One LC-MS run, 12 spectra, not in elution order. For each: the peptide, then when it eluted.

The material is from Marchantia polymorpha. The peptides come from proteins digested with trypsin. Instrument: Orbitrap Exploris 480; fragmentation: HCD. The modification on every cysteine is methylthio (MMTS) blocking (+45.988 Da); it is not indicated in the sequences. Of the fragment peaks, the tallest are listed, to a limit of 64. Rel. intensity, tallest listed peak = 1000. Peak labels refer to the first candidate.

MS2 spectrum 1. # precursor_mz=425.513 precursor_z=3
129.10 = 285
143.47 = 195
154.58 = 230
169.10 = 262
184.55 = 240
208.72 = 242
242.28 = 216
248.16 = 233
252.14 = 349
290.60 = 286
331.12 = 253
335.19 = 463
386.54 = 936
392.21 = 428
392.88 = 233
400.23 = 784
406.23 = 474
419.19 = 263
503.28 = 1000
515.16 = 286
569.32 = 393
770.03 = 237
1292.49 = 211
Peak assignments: {"248.16": "y2", "335.19": "y3", "406.23": "y4", "503.28": "y5", "252.14": "y5(2+)", "515.16": "b4", "129.10": "y1-H2O"}
Assignment: M[Oxidation]DHDEQPASTK 0.99
tR = 9.8 min

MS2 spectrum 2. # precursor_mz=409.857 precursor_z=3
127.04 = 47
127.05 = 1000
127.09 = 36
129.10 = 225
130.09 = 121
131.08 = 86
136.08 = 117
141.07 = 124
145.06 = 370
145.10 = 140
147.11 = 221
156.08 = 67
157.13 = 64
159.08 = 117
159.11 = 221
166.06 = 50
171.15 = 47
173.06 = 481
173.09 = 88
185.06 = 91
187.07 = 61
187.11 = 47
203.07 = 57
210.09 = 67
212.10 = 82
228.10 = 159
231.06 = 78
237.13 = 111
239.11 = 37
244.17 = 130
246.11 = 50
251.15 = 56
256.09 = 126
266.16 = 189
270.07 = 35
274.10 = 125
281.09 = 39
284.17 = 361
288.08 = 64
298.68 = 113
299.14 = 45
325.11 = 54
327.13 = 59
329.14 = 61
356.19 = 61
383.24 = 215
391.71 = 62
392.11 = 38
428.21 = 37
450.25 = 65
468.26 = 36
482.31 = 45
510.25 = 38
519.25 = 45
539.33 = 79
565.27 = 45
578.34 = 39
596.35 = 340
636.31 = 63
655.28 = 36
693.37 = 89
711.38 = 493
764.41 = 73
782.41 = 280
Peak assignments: {"147.11": "y1", "284.17": "y2", "383.24": "y3", "482.31": "y4", "539.33": "y5", "596.35": "y6", "298.68": "y6(2+)", "711.38": "y7", "356.19": "y7(2+)", "782.41": "y8", "391.71": "y8(2+)", "173.06": "b2", "288.08": "b3", "129.10": "y1-H2O", "130.09": "y1-NH3", "266.16": "y2-H2O", "693.37": "y7-H2O", "764.41": "y8-H2O", "519.25": "y11-H2O(2+)", "270.07": "b3-H2O", "145.06": "a2", "131.08": "internal GT-CO", "141.07": "internal GT-H2O", "145.10": "internal TA-CO", "159.08": "internal GT", "173.09": "internal TA", "187.07": "internal AD", "203.07": "internal DD-CO", "231.06": "internal DD", "237.13": "internal VH", "256.09": "internal DGT-H2O", "274.10": "internal DGT", "329.14": "internal DGGV"}
Assignment: GDDGTADGGVVHK 0.99
tR = 19.0 min

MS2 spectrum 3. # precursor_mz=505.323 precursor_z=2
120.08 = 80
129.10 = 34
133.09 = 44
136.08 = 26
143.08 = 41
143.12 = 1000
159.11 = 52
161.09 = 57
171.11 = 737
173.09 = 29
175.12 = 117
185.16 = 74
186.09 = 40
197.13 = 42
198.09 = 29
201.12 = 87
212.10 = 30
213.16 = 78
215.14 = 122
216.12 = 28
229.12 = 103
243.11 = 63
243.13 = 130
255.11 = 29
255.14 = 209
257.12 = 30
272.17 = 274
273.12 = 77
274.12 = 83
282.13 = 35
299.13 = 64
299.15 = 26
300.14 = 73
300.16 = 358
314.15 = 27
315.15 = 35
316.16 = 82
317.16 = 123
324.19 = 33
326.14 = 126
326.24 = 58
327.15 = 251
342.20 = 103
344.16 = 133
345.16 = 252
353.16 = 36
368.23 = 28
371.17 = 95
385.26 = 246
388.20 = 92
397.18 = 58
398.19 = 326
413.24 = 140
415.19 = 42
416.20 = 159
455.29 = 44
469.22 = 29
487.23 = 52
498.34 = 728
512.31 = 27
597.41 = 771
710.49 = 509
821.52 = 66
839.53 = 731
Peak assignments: {"175.12": "y1", "272.17": "y2", "385.26": "y3", "498.34": "y4", "597.41": "y5", "710.49": "y6", "839.53": "y7", "171.11": "b2", "300.16": "b3", "413.24": "b4", "512.31": "b5", "255.14": "y2-NH3", "368.23": "y3-NH3", "821.52": "y7-H2O", "143.12": "a2", "185.16": "internal LV-CO", "201.12": "internal VE-CO", "213.16": "internal LV", "215.14": "internal EL-CO", "229.12": "internal VE", "243.13": "internal EL", "324.19": "internal VEL-H2O", "326.24": "internal LVI", "342.20": "internal VEL", "455.29": "internal ELVI"}
Assignment: AVELVIIPR 0.99
tR = 83.0 min

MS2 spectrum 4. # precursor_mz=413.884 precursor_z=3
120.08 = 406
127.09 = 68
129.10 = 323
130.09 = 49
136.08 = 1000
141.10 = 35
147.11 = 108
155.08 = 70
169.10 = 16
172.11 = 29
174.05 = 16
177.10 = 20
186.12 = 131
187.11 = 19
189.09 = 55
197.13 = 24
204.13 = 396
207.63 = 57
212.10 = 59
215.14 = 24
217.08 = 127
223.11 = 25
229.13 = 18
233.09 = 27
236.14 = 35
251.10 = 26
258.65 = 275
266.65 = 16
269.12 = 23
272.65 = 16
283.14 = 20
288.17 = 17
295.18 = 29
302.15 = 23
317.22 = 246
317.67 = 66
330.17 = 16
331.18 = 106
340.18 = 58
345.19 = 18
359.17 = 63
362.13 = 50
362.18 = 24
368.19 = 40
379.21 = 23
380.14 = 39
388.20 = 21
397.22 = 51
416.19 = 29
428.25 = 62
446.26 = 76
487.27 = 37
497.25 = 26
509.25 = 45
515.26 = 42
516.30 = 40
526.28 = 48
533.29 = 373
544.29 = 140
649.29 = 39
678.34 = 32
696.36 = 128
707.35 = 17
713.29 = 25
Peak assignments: {"147.11": "y1", "204.13": "y2", "317.22": "y3", "446.26": "y4", "533.29": "y5", "696.36": "y6", "186.12": "b2", "397.22": "b5", "544.29": "b6", "272.65": "b6(2+)", "707.35": "b7", "129.10": "y1-H2O", "130.09": "y1-NH3", "187.11": "y2-NH3", "428.25": "y4-H2O", "678.34": "y6-H2O", "169.10": "b2-NH3", "379.21": "b5-H2O", "526.28": "b6-H2O", "516.30": "a6", "127.09": "internal GP-CO", "155.08": "internal GP", "189.09": "internal SE-CO", "212.10": "internal GPG", "217.08": "internal SE", "223.11": "internal YS-CO", "233.09": "internal YS-H2O", "251.10": "internal YS", "302.15": "internal PGF", "330.17": "internal SEI", "359.17": "internal GPGF", "362.13": "internal YSE-H2O", "380.14": "internal YSE", "120.08": "imm(F)", "136.08": "imm(Y)"}
Assignment: GKGPGFYSEIGK 0.99
tR = 47.1 min

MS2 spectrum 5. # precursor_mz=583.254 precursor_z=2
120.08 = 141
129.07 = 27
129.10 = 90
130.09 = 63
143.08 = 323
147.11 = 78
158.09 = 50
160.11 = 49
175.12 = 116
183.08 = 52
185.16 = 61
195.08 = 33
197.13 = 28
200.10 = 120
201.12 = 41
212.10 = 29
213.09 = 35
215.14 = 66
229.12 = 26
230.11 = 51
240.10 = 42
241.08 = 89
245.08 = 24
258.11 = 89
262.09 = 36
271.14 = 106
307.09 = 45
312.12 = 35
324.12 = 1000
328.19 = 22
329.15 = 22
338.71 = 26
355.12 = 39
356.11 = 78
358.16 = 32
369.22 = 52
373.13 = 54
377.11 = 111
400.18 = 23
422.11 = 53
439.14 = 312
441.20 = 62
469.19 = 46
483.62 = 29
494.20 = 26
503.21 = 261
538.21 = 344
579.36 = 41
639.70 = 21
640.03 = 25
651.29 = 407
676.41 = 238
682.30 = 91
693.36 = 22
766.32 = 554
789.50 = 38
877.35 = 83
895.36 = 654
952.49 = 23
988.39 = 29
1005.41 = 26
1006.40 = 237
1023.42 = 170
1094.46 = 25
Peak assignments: {"175.12": "y1", "324.12": "y2", "439.14": "y3", "538.21": "y4", "651.29": "y5", "766.32": "y6", "895.36": "y7", "1023.42": "y8", "1094.46": "y9", "143.08": "b2", "271.14": "b3", "400.18": "b4", "158.09": "y1-NH3", "307.09": "y2-NH3", "422.11": "y3-NH3", "877.35": "y7-H2O", "1005.41": "y8-H2O", "1006.40": "y8-NH3", "503.21": "y8-H2O(2+)", "200.10": "internal AQ", "201.12": "internal DL-CO", "229.12": "internal DL", "230.11": "internal QE-CO", "240.10": "internal QE-H2O", "245.08": "internal ED", "258.11": "internal QE", "328.19": "internal DLV", "329.15": "internal AQE", "355.12": "internal QED-H2O", "358.16": "internal EDL", "373.13": "internal QED"}
Assignment: AAQEDLVDCR 0.99
tR = 63.4 min

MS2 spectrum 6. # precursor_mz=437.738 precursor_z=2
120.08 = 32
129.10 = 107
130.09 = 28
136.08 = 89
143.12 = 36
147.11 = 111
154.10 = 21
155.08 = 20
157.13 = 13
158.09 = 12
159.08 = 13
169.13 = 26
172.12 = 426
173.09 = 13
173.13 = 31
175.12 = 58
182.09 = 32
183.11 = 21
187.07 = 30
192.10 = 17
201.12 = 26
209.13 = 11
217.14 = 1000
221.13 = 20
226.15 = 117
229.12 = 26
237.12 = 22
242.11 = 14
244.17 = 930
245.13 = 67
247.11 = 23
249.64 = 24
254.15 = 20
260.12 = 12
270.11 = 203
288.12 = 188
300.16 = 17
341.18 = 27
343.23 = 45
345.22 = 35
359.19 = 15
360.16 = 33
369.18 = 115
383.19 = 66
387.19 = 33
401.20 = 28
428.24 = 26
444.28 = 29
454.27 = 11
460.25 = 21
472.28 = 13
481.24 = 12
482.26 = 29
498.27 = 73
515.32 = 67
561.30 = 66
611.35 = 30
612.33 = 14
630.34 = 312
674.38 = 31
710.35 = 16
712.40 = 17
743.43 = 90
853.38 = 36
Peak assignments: {"147.11": "y1", "244.17": "y2", "343.23": "y3", "444.28": "y4", "515.32": "y5", "630.34": "y6", "743.43": "y7", "245.13": "b2", "360.16": "b3", "129.10": "y1-H2O", "130.09": "y1-NH3", "226.15": "y2-H2O", "612.33": "y6-H2O", "710.35": "b7-H2O", "217.14": "a2", "155.08": "internal AT-H2O", "159.08": "internal DA-CO", "173.09": "internal AT", "173.13": "internal TV-CO", "183.11": "internal TV-H2O", "187.07": "internal DA", "201.12": "internal TV", "229.12": "internal ID", "270.11": "internal DAT-H2O", "288.12": "internal DAT", "300.16": "internal IDA", "387.19": "internal DATV", "401.20": "internal IDAT"}
Assignment: MIDATVPK 0.99
tR = 44.5 min

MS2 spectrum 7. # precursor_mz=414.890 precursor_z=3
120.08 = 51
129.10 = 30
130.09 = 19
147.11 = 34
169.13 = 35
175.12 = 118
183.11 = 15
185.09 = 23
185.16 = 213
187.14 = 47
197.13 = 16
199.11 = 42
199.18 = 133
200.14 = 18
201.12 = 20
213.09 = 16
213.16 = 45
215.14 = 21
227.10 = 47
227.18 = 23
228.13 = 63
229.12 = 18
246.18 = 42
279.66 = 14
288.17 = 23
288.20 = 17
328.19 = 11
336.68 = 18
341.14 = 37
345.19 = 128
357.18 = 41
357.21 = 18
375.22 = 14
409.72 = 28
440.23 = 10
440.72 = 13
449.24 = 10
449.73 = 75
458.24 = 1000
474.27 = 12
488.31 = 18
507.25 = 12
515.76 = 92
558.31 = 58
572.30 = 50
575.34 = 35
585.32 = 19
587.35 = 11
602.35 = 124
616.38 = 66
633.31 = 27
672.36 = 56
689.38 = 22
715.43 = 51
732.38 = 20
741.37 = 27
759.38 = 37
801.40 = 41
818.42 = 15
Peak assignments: {"175.12": "y1", "575.34": "y4", "288.17": "y4(2+)", "689.38": "y5", "345.19": "y5(2+)", "818.42": "y6", "409.72": "y6(2+)", "458.24": "y7(2+)", "515.76": "y8(2+)", "572.30": "y9(2+)", "213.16": "b2", "328.19": "b3", "558.31": "y4-NH3", "279.66": "y4-NH3(2+)", "672.36": "y5-NH3", "336.68": "y5-NH3(2+)", "801.40": "y6-NH3", "449.24": "y7-H2O(2+)", "449.73": "y7-NH3(2+)", "507.25": "y8-NH3(2+)", "185.16": "a2", "185.09": "internal DP-CO", "199.11": "internal PE-CO", "201.12": "internal LD-CO", "213.09": "internal DP", "227.10": "internal PE", "229.12": "internal LD", "341.14": "internal PEN", "741.37": "internal PENPFR", "120.08": "imm(F)"}
Assignment: VLDPENPFRR 0.99
tR = 60.8 min

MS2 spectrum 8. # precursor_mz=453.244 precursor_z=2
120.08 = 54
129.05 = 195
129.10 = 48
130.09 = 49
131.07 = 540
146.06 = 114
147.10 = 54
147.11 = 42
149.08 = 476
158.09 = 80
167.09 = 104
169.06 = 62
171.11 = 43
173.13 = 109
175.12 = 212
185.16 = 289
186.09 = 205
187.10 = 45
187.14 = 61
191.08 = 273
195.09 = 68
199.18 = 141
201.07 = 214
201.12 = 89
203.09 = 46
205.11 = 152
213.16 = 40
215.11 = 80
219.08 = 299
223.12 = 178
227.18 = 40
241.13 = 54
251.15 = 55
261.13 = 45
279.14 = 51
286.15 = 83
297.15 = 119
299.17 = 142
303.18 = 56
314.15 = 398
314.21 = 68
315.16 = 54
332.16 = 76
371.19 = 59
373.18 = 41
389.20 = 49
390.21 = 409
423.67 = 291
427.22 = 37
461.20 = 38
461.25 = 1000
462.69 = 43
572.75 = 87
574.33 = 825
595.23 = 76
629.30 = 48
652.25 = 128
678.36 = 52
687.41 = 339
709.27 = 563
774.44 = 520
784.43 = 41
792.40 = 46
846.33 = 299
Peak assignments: {"175.12": "y1", "303.18": "y3", "390.21": "y4", "461.25": "y5", "574.33": "y6", "687.41": "y7", "774.44": "y8", "219.08": "b2", "332.16": "b3", "158.09": "y1-NH3", "215.11": "y2-NH3", "286.15": "y3-NH3", "373.18": "y4-NH3", "187.10": "y4-NH3(2+)", "201.07": "b2-H2O", "314.15": "b3-H2O", "191.08": "a2", "173.13": "internal SL-CO", "199.18": "internal LL-CO", "201.12": "internal SL", "227.18": "internal LL", "314.21": "internal SLL"}
Assignment: MSLLASAGR 0.90
tR = 57.3 min

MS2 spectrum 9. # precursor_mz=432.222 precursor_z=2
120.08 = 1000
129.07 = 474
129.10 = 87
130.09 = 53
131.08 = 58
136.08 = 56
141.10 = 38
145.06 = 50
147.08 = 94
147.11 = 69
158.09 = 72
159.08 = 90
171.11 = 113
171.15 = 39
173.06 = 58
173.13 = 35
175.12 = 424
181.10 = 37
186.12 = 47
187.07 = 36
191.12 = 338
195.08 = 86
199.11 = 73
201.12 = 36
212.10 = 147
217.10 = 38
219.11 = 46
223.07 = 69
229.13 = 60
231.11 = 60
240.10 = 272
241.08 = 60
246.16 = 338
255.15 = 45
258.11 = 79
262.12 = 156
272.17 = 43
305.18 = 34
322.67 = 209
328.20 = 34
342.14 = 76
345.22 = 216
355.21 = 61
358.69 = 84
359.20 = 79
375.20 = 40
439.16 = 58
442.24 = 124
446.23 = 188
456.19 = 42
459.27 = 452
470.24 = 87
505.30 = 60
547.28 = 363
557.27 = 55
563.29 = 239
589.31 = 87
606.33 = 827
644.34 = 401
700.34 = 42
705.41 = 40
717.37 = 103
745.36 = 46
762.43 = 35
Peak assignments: {"175.12": "y1", "246.16": "y2", "345.22": "y3", "459.27": "y4", "606.33": "y5", "258.11": "b2", "158.09": "y1-NH3", "229.13": "y2-NH3", "328.20": "y3-NH3", "442.24": "y4-NH3", "589.31": "y5-NH3", "717.37": "y6-NH3", "240.10": "b2-H2O", "241.08": "b2-NH3", "171.11": "internal VA", "262.12": "internal FN", "120.08": "imm(F)"}
Assignment: EQFNVAR 0.99
tR = 36.7 min

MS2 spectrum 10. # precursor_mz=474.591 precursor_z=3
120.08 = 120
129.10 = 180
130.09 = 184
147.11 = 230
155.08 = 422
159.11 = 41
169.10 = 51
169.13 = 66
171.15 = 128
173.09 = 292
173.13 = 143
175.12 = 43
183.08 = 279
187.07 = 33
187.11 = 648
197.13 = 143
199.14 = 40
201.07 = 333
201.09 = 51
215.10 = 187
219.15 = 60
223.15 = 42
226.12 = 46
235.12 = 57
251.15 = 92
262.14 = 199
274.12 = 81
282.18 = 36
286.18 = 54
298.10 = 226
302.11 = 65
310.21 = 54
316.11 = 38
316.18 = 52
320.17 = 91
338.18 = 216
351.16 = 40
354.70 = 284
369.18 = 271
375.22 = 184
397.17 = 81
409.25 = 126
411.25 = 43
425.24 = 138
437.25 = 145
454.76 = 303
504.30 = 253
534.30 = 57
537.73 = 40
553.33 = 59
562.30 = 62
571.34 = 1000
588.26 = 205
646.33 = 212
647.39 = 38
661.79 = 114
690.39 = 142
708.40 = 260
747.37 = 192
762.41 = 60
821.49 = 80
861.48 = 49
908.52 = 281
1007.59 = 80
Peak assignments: {"147.11": "y1", "262.14": "y2", "375.22": "y3", "571.34": "y5", "286.18": "y5(2+)", "708.40": "y6", "354.70": "y6(2+)", "821.49": "y7", "411.25": "y7(2+)", "908.52": "y8", "454.76": "y8(2+)", "1007.59": "y9", "504.30": "y9(2+)", "201.09": "b2", "316.11": "b3", "129.10": "y1-H2O", "130.09": "y1-NH3", "553.33": "y5-H2O", "690.39": "y6-H2O", "183.08": "b2-H2O", "298.10": "b3-H2O", "397.17": "b4-H2O", "173.09": "a2", "159.11": "internal VS-CO", "169.10": "internal VS-H2O", "169.13": "internal PV-CO", "171.15": "internal VV-CO", "187.07": "internal AD", "187.11": "internal VS", "197.13": "internal PV", "199.14": "internal VV", "215.10": "internal DV", "223.15": "internal LH-CO", "235.12": "internal HP", "251.15": "internal LH", "310.21": "internal PVL", "320.17": "internal SLH-H2O", "338.18": "internal SLH", "425.24": "internal PVLD", "437.25": "internal VSLH"}
Assignment: EADVVSLHPVLDK 0.99
tR = 63.6 min

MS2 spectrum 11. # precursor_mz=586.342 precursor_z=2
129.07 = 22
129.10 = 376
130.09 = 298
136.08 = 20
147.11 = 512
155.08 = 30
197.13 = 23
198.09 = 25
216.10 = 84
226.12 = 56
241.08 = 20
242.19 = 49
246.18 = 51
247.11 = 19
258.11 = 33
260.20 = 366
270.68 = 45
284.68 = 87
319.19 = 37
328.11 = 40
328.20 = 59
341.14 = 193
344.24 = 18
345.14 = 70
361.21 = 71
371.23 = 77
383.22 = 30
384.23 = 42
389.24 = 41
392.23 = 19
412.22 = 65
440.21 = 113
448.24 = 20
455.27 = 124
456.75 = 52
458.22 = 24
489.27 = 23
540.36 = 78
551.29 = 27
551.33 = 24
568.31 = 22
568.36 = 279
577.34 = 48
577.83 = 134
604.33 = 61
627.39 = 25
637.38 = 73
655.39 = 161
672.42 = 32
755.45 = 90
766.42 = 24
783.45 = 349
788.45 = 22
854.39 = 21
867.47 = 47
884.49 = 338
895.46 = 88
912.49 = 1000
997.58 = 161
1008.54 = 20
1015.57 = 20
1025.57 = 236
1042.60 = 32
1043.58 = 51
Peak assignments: {"147.11": "y1", "260.20": "y2", "389.24": "y3", "604.33": "y5", "788.45": "y7", "1015.57": "y9", "384.23": "b3", "455.27": "b4", "568.36": "b5", "284.68": "b5(2+)", "655.39": "b6", "328.20": "b6(2+)", "783.45": "b7", "392.23": "b7(2+)", "912.49": "b8", "456.75": "b8(2+)", "1025.57": "b9", "129.10": "y1-H2O", "130.09": "y1-NH3", "242.19": "y2-H2O", "371.23": "y3-H2O", "551.33": "b5-NH3", "637.38": "b6-H2O", "319.19": "b6-H2O(2+)", "766.42": "b7-NH3", "383.22": "b7-H2O(2+)", "895.46": "b8-NH3", "448.24": "b8-NH3(2+)", "1008.54": "b9-NH3", "540.36": "a5", "627.39": "a6", "755.45": "a7", "884.49": "a8", "997.58": "a9", "577.34": "prec-H2O(2+)", "577.83": "prec-NH3(2+)", "198.09": "internal SQ-H2O", "216.10": "internal SQ", "258.11": "internal QE", "345.14": "internal SQE", "458.22": "internal ISQE"}
Assignment: RVQAISQELK 0.99
tR = 33.5 min

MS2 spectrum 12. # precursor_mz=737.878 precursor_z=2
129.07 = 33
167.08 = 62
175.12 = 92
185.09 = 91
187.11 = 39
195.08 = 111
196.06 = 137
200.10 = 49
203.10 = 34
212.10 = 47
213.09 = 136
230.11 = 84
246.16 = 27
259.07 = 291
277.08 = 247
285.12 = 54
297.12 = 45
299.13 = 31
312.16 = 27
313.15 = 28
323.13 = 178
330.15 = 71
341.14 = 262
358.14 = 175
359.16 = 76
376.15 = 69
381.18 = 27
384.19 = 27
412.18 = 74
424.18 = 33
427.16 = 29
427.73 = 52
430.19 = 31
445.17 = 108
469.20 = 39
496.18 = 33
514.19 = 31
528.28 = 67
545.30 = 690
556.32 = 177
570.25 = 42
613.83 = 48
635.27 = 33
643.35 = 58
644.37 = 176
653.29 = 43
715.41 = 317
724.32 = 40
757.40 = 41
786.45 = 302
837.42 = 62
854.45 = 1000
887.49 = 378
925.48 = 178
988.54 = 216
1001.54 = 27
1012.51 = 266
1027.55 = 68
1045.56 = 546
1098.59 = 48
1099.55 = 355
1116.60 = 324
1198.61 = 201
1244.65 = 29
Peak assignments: {"175.12": "y1", "545.30": "y5", "644.37": "y6", "715.41": "y7", "786.45": "y8", "887.49": "y9", "988.54": "y10", "1045.56": "y11", "1116.60": "y12", "1244.65": "y13", "359.16": "b3", "430.19": "b4", "528.28": "y5-NH3", "1027.55": "y11-H2O", "1098.59": "y12-H2O", "613.83": "y13-H2O(2+)", "213.09": "b2-H2O", "341.14": "b3-H2O", "412.18": "b4-H2O", "469.20": "b5-H2O", "570.25": "b6-H2O", "203.10": "a2", "129.07": "internal AG", "200.10": "internal QA", "212.10": "internal TQ-H2O", "230.11": "internal TQ"}
Assignment: ETQAGTTAAVPATTR 0.99
tR = 34.8 min